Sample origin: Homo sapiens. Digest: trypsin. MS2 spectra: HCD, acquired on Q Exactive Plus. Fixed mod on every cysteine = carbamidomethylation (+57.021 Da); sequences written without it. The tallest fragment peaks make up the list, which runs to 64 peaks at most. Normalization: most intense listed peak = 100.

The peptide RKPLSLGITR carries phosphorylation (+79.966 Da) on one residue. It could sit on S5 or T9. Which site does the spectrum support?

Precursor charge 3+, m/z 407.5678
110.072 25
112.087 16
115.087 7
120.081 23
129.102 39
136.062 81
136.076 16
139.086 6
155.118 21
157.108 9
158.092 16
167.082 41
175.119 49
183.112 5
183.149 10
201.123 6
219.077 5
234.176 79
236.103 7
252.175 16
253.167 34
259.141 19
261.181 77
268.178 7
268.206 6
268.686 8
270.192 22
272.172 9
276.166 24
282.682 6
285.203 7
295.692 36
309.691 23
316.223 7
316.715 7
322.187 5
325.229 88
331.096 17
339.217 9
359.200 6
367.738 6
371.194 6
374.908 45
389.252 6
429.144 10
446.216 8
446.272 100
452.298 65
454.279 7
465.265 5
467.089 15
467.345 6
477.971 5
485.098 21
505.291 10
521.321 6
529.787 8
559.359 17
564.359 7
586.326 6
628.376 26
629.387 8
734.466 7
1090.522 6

When tested against y2 at 276.166, y4 at 446.272 and y5 at 559.359, the placement at S5 holds and the placement at T9 does not. Localized to S5: RKPLS(ph)LGITR.

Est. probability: 99%
Fragment ions:
immonium R-NH3 112.087
y1-H2O 157.108
y1-NH3 158.092
y1 175.119
y2-NH3 259.141
b2-NH3 268.178
y2 276.166
b5-H3PO4^2 282.682
b2 285.203
b7-H3PO4^2 367.738
precursor-H3PO4^3 374.908
y3 389.252
y4 446.272
y5 559.359
b5-H3PO4 564.359
y6-H3PO4 628.376
b7-H3PO4 734.466